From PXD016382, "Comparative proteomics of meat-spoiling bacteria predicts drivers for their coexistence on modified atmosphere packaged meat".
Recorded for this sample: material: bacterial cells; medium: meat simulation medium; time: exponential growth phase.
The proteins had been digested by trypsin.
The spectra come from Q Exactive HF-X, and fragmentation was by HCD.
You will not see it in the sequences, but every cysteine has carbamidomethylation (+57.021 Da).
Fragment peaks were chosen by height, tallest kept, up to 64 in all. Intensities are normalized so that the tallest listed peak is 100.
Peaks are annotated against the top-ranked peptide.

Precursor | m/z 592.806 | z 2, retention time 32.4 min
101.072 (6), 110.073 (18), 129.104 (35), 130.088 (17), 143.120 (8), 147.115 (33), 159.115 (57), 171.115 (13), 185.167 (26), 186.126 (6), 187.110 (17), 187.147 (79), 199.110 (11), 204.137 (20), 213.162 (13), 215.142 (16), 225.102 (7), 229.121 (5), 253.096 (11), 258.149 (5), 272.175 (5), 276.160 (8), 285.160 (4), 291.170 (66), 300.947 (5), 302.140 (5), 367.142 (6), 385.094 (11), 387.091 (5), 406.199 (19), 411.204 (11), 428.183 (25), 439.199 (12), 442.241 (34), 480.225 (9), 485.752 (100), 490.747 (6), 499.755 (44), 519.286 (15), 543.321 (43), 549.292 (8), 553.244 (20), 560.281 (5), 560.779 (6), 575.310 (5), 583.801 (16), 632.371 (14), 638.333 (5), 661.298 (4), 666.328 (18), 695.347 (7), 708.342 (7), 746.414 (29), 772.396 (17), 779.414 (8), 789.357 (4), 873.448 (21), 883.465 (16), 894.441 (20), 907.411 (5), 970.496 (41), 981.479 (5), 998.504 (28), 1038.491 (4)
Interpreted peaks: 291.170 is y3 | 159.115 is a2 | 499.755 is y9(2+) | 129.104 is y1-18 | 442.241 is y8(2+) | 147.115 is y1 | 746.414 is y7 | 998.504 is y9 | 204.137 is y2 | 553.244 is b5 | 894.441 is b8 | 406.199 is y4 | 666.328 is b6 | 110.073 is immonium H | 187.110 is b2 | 130.088 is y1-17 | 583.801 is prec-18(2+) | 519.286 is y5 | 632.371 is y6 | 439.199 is b4 | 253.096 is internal DH | 411.204 is a4 | 480.225 is internal DHNI | 549.292 is y10(2+) | 779.414 is b7 | 225.102 is internal DH-28 | 490.747 is y9-18(2+) | 186.126 is y2-18 | 367.142 is internal DHN | 981.479 is b9 | 229.121 is internal LD | 638.333 is a6 | 302.140 is b3 | 1038.491 is b10
Interpretation: SVDHNILDSGK
Confidence in the match: 99%
Mods: none
Formula: C49H81N15O19
Matched intensity: 55%
Cleavages seen: 10 of 10
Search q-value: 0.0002
Source protein: ABC transporter permease (RAK27_17105, A0AAW9K700)
Organism: Carnobacterium maltaromaticum
Neutral mass: 1183.597 Da